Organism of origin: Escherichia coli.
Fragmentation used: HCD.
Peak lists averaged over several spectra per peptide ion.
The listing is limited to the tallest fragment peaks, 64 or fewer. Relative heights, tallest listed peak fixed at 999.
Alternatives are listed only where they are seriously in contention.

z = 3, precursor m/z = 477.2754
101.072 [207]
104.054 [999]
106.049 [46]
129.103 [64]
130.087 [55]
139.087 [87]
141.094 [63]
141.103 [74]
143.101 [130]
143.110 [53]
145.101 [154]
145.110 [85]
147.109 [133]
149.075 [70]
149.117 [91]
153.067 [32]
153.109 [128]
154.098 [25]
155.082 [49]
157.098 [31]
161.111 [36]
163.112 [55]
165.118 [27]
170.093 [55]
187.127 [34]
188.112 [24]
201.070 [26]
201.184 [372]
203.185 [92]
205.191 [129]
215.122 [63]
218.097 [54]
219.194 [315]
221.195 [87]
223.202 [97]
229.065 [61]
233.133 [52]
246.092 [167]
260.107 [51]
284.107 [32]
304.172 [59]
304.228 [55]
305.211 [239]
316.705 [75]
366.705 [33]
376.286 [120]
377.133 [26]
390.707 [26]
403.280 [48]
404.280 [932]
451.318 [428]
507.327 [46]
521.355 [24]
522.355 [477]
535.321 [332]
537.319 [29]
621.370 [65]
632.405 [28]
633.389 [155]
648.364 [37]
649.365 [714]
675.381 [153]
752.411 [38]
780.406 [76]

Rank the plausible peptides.
#1 [iTRAQ8plex]-VMNMQAK[iTRAQ8plex] - 0.99

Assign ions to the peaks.
y1 +K[iTRAQ8plex]	451.32
y2 +A	522.36
b1 +[iTRAQ8plex]-V	404.28
b2 +M	535.32
b3 +N	649.37
b4 +M	780.41
y3-H2O	632.41
y3-NH3	633.39
a1	376.29
a2	507.33
a3	621.37
a4	752.41
int MN-CO	218.10
int MN	246.09
int MQ	260.11
int MNM	377.13
immonium Q	101.07
immonium M	104.05
whole tag	305.21

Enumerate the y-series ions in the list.
y1 and y2.

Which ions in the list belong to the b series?
b1, b2, b3 and b4.

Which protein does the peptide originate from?
Large ribosomal subunit protein bL25 (rplY, P68919), residues 47 to 53.

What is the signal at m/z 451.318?
The ion observed at m/z 451.318 is y1. It represents the last residue (K), charge 1+.